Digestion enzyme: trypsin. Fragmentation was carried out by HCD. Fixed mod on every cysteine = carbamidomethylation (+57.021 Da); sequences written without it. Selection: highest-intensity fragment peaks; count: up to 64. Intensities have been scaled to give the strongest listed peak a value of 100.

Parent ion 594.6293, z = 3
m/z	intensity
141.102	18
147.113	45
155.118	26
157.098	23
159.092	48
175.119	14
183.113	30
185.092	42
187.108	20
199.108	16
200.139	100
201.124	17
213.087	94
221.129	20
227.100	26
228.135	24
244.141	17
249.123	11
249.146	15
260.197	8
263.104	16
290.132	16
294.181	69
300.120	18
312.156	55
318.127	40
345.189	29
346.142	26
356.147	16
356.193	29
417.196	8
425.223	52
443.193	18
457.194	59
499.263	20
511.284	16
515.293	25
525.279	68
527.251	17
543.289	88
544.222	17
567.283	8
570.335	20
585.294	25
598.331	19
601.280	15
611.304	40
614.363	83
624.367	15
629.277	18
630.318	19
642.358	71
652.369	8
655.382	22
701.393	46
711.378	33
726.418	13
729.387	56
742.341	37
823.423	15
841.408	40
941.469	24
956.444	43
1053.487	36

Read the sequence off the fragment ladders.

The precursor ion (m/z 594.6293, charge 3+) has a neutral mass of 1780.866 Da.

y series read C-terminus first; origin at water plus a proton (19.018):
y1 147.113: +128.095 = K
y2 294.181: +147.068 = F
y3 425.223: +131.042 = M
y4 611.304: +186.081 = W
y5 742.341: +131.037 = M
y6 841.408: +99.067 = V
y7 956.444: +115.036 = D
y8 1053.487: +97.043 = P
Mass difference, last y ion to MH+: 728.39 = an unresolved gap

b series, read from the N-terminus, beginning at a proton (1.007):
b2 244.141: +243.134 = possibly D + K, or R + S
b3 345.189: +101.048 = T
b5 543.289: +198.100 = possibly P + T
b6 642.358: +99.069 = V
b7 729.387: +87.029 = S
b9 941.469: +212.082 = possibly D + P

Sequence with mass gaps: (243.134 Da)T(198.100 Da)VSPDVMWMFK.

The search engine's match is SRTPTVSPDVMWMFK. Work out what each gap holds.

Gap 243.134 -> SR (243.133)
Gap 198.100 -> PT (198.100)
The peptide's calculated mass is 1780.864 Da.

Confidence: 99%
Identified fragments: [(147.113, "y1"), (157.098, "int. SP-CO"), (159.092, "immonium W"), (183.113, "int. TV-H2O"), (185.092, "int. SP"), (187.108, "int. VS"), (199.108, "int. TP"), (201.124, "int. TV"), (213.087, "int. PD"), (244.141, "b2"), (290.132, "int. MW-CO"), (294.181, "y2"), (300.120, "int. SPD"), (312.156, "int. PDV"), (318.127, "int. MW"), (345.189, "b3"), (346.142, "int. DVM"), (356.193, "b7-H2O^2"), (417.196, "int. VMW"), (425.223, "y3"), (443.193, "int. PDVM"), (515.293, "a5"), (525.279, "b5-H2O"), (527.251, "y8^2"), (543.289, "b5"), (611.304, "y4"), (614.363, "a6"), (629.277, "int. PDVMW"), (642.358, "b6"), (701.393, "a7"), (711.378, "b7-H2O"), (729.387, "b7"), (742.341, "y5"), (841.408, "y6"), (941.469, "b9"), (956.444, "y7"), (1053.487, "y8")]